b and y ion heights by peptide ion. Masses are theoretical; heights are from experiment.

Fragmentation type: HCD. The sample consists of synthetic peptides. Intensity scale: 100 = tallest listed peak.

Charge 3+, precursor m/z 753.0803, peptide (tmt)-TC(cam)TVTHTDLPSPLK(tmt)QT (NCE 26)
573.277; 100 b_8++
629.819; 83 b_9++
999.604; 65 y_7
500.305; 26 y_7++
815.519; 26 y_5
515.763; 17 b_7++
408.263; 13 y_5++
465.239; 13 b_6++
792.412; 13 b_5
678.345; 9 b_10++
691.365; 9 b_4
721.861; 9 b_11++
902.551; 9 y_6
605.382; 4 y_3
1112.688; 4 y_8
1227.715; 4 y_9
1258.630; 4 b_9

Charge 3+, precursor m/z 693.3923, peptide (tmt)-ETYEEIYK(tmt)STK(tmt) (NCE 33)
599.384; 100 y_6++
359.213; 97 b_1
564.355; 86 y_3
542.842; 76 y_5++
757.911; 76 b_8++
663.905; 75 y_7++
860.482; 73 y_10++
376.276; 54 y_1
461.310; 51 y_4++
881.409; 47 b_5
752.366; 44 b_4
809.958; 42 y_9++
460.260; 39 b_2
477.323; 37 y_2
728.427; 31 y_8++
623.324; 24 b_3
994.493; 24 b_6
801.427; 23 b_9++
1084.677; 13 y_5
1157.556; 10 b_7

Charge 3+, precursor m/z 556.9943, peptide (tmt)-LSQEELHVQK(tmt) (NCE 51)
687.387; 100 b_4
816.430; 76 b_5
558.345; 73 b_3
504.334; 65 y_2
343.254; 63 b_1
430.286; 60 b_2
376.276; 57 y_1
603.403; 36 y_3
929.514; 7 b_6
740.462; 4 y_4
370.734; 2 y_4++

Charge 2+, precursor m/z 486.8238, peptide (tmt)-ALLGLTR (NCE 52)
301.207; 100 b_1
414.291; 84 b_2
175.119; 73 y_1
584.397; 35 b_4
527.375; 29 b_3
276.167; 10 y_2
446.272; 7 y_4
559.356; 4 y_5
389.251; 3 y_3
672.440; 2 y_6
697.481; 1 b_5

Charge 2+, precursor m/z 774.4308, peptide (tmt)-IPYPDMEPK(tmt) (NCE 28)
343.254; 100 b_1
473.328; 44 y_2
1205.607; 42 y_8
945.491; 19 y_6
733.412; 18 y_4
473.249; 14 y_6++
376.276; 13 y_1
815.450; 10 b_5
603.370; 8 b_3
603.307; 6 y_8++
946.491; 6 b_6
1075.533; 6 b_7
602.371; 4 y_3
440.307; 2 b_2
554.781; 2 y_7++
848.439; 1 y_5
1108.555; 1 y_7

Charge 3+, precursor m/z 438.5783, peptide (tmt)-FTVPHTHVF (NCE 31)
478.286; 100 b_2
577.355; 84 b_3
377.239; 28 b_1
166.086; 27 y_1
456.761; 21 b_6++
811.466; 21 b_5
525.290; 20 b_7++
912.514; 19 b_6
737.373; 14 y_6
406.237; 12 b_5++
503.261; 12 y_4
640.320; 10 y_5
402.214; 9 y_3
265.155; 7 y_2
369.190; 7 y_6++
574.824; 4 b_8++
674.407; 4 b_4
320.664; 2 y_5++

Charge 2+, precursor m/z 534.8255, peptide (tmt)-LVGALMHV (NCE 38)
683.465; 100 b_5
570.381; 68 b_4
255.145; 58 y_2
814.506; 50 b_6
343.254; 13 b_1
499.344; 13 b_3
442.323; 11 b_2
386.186; 6 y_3
476.286; 6 b_7++
627.328; 1 y_6
726.397; 1 y_7

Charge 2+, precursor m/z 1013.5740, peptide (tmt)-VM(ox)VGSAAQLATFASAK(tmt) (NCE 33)
376.276; 100 y_1
329.239; 56 b_1
534.345; 50 y_3
924.535; 44 y_7
605.382; 38 y_4
853.498; 38 y_6
447.313; 31 y_2
476.274; 25 b_2
575.342; 25 b_3
752.450; 25 y_5
1037.619; 25 y_8
989.529; 19 b_8
1451.806; 19 y_13
719.396; 12 b_5
790.433; 12 b_6
861.470; 12 b_7
1102.613; 12 b_9
1165.678; 12 y_9
1236.715; 12 y_10
632.364; 6 b_4
1173.650; 6 b_10
1307.752; 6 y_11
1550.874; 6 y_14

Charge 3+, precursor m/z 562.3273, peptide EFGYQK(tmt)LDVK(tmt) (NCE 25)
590.371; 100 y_3
376.276; 89 y_1
704.932; 86 y_8++
594.889; 81 y_6++
530.860; 77 y_5++
475.344; 67 y_2
548.305; 48 b_7++
703.455; 47 y_4
676.421; 20 y_7++
491.763; 14 b_6++
277.118; 10 b_2
334.140; 10 b_3
497.203; 4 b_4

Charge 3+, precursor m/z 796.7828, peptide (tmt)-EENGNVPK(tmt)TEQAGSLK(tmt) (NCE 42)
773.363; 100 b_5
359.213; 59 b_1
376.276; 49 y_1
488.255; 40 b_2
659.320; 38 b_4
602.298; 29 b_3
872.431; 22 b_6
633.413; 21 y_4
489.360; 14 y_2
704.450; 14 y_5
576.392; 10 y_3
832.509; 6 y_6
1062.599; 5 y_8
663.875; 4 b_8++
961.552; 4 y_7
758.959; 3 y_10++
714.398; 2 b_9++
778.920; 2 b_10++
969.484; 2 b_7
842.949; 1 b_11++
1516.910; 1 y_10

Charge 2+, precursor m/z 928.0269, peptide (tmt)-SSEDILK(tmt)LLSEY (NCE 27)
837.490; 100 b_11++
729.453; 82 b_9++
772.969; 43 b_10++
672.911; 34 b_8++
1207.750; 30 y_8
648.304; 29 b_4
616.369; 22 b_7++
981.582; 12 y_6
874.472; 10 b_6
1538.852; 10 y_11
1094.666; 8 y_7
761.388; 7 b_5
1322.777; 7 y_9
533.277; 6 b_3
317.202; 4 b_1
1231.730; 4 b_7
1451.819; 4 y_10

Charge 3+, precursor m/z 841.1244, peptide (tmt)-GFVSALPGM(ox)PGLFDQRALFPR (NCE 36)
444.264; 100 y_7++
804.482; 72 b_6
691.398; 56 b_5
708.891; 21 y_12++
434.260; 19 b_2
620.361; 18 b_4
533.328; 16 b_3
887.521; 14 y_7
272.172; 12 y_2
958.556; 12 b_8
175.119; 10 y_1
603.361; 10 y_5
287.192; 9 b_1
419.240; 6 y_3
859.446; 6 y_15++
1105.591; 5 b_9
532.324; 4 y_4
501.778; 3 y_8++
575.312; 3 y_9++
995.022; 3 y_18++
995.525; 3 b_17++
1416.775; 3 y_12
210.124; 2 y_3++
380.235; 2 y_6++
1002.548; 2 y_8
1044.557; 2 y_19++
1052.067; 2 b_18++
1125.601; 2 b_19++
1149.616; 2 y_9
901.534; 1 b_7
915.988; 1 y_16++
951.506; 1 y_17++

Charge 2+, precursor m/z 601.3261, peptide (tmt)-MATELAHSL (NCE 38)
110.071; 100 imm(H)
846.459; 50 b_6
662.338; 45 b_4
775.422; 42 b_5
356.193; 13 y_3
535.779; 9 b_8++
492.263; 8 b_7++
361.211; 6 b_1
432.248; 6 b_2
533.295; 6 b_3
219.134; 3 y_2
427.230; 2 y_4
132.102; 1 y_1

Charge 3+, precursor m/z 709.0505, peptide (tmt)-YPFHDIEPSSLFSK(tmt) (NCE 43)
445.224; 100 b_5++
637.355; 62 b_3
393.234; 36 b_1
463.308; 31 y_2
610.376; 26 y_3
387.710; 22 b_4++
376.276; 16 y_1
490.286; 10 b_2
889.441; 10 b_5
994.577; 8 y_7
566.287; 6 b_7++
723.460; 5 y_4
810.492; 5 y_5
897.524; 5 y_6
501.766; 4 b_6++
774.414; 3 b_4
1131.567; 2 b_7
1002.525; 1 b_6